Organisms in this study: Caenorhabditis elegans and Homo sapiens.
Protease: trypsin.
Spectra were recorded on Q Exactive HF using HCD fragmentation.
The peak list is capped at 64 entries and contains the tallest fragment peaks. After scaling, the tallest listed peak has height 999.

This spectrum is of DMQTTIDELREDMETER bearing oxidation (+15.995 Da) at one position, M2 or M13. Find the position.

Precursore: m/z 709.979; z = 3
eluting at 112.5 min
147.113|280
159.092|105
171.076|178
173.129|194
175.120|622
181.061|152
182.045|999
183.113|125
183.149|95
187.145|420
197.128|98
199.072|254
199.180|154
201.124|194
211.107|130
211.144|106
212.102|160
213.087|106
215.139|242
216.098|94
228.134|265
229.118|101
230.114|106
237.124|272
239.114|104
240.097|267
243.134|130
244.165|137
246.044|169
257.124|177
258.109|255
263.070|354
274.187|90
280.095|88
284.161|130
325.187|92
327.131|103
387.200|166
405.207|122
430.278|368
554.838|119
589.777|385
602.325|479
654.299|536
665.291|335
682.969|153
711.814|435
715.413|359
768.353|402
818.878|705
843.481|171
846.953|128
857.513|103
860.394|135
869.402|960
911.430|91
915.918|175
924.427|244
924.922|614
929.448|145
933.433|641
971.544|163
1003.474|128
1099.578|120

With the modification on M2 there is a fit to y13++ at 818.878, y14++ at 869.402 and y15++ at 933.433; with it on M13 there is not. The answer is M2, corresponding to DM(ox)QTTIDELREDMETER.

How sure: 0.99
Peak labels:
y14++ 869.402
y13++ 818.878
y15++ 933.433
y1 175.120
y15-NH3++ 924.922
y10++ 654.299
y11++ 711.814
internal-TI-CO 187.145
y12++ 768.353
y9++ 589.777
b2 263.070
y5 665.291
b2-CH4SO 199.072
y15-H2O++ 924.427
internal-TI 215.139
internal-ID-CO 201.124
y3-H2O 387.200
internal-QT-H2O 212.102
y14-H2O++ 860.394
internal-EL 243.134
y3 405.207
internal-QT 230.114
b3-CH4SO 327.131
internal-ID 229.118
internal-TI-H2O 197.128